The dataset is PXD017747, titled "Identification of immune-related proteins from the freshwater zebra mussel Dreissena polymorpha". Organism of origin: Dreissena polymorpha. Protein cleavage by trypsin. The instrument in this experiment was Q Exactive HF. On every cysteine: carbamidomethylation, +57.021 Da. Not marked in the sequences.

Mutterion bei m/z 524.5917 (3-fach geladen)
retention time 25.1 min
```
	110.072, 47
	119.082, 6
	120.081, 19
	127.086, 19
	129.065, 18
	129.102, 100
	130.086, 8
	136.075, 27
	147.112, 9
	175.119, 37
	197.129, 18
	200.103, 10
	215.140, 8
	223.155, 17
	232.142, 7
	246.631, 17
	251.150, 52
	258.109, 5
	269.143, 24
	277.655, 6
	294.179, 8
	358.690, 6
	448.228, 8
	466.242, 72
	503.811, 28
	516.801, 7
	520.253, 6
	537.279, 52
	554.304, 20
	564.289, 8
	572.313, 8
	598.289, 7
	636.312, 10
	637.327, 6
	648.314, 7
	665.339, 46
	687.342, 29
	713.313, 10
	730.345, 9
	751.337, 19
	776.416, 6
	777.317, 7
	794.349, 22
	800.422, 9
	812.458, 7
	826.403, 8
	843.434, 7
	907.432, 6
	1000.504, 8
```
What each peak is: 175.119 is y1; 564.289 is y4; 794.349 is y6; 907.432 is y7; 251.150 is b2; 466.242 is b4; 537.279 is b5; 269.143 is b5 2+; 665.339 is b6; 730.345 is y6-CH4SO; 777.317 is y6-NH3; 843.434 is y7-CH4SO; 448.228 is b4-H2O; 520.253 is b5-NH3; 648.314 is b6-NH3; 223.155 is a2; 197.129 is internal LT-H2O; 200.103 is internal AQ; 215.140 is internal LT; 110.072 is imm(H)
Peptide: HLTNAQIDDAM(ox)K(carb)R
Assignment confidence: probable
Next best: none
Error: +0.7 ppm
Share of listed intensity explained: 51%
Cleavages seen: 7 of 12
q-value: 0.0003
Neutral mass: 1570.753 Da